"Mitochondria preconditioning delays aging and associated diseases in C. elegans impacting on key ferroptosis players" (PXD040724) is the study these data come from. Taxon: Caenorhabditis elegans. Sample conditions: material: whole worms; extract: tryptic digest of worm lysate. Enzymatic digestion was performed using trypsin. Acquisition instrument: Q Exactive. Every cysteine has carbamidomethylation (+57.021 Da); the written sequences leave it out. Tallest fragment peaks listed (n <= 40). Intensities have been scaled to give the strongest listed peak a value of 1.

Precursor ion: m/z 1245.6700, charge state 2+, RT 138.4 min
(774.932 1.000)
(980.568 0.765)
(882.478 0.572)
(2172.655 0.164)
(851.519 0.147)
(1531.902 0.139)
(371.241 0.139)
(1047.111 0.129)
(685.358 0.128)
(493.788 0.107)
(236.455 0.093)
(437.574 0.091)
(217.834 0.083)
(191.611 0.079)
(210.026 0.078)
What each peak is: {"y3": 371.241, "y15^2+": 774.932, "y8": 851.519, "y9": 980.568}
Assignment: TILVWDVDSVAPVDEGPIGRPVR, low, 60%
Neutral mass: 2489.325 Da